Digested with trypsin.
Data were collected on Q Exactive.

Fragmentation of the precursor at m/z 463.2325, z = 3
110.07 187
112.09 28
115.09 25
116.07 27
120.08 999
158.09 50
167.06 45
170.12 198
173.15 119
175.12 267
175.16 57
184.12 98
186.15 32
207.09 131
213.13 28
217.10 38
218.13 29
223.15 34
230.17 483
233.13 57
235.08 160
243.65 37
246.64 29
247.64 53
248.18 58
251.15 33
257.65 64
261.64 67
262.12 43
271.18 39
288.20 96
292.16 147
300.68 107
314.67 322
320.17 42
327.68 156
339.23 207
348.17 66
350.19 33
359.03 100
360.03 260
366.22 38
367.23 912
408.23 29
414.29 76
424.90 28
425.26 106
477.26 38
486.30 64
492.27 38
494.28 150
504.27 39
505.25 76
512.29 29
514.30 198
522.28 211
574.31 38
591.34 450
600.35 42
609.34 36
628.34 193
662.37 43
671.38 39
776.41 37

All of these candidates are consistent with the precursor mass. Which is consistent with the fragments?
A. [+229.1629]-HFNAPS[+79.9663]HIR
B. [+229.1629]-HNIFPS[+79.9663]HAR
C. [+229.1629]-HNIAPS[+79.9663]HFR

Option A. Totals of matched b and y ions: 11 for A, 3 for B and 3 for C.

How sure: 99%
Ion assignments: 175.12 (y1), 288.20 (y2), 425.26 (y3), 213.13 (y3²⁺), 367.23 (b1), 184.12 (b1²⁺), 514.30 (b2), 257.65 (b2²⁺), 628.34 (b3), 314.67 (b3²⁺), 350.19 (b4²⁺), 158.09 (y1-NH3), 271.18 (y2-NH3), 408.23 (y3-NH3), 494.28 (y4-H3PO4), 247.64 (y4-H3PO4²⁺), 591.34 (y5-H3PO4), 662.37 (y6-H3PO4), 776.41 (y7-H3PO4), 339.23 (a1), 486.30 (a2), 600.35 (a3), 223.15 (internal-HI-CO), 251.15 (internal-HI), 262.12 (internal-FN), 110.07 (imm. H), 112.09 (imm. R-NH3), 120.08 (imm. F), 230.17 (cleaved tag)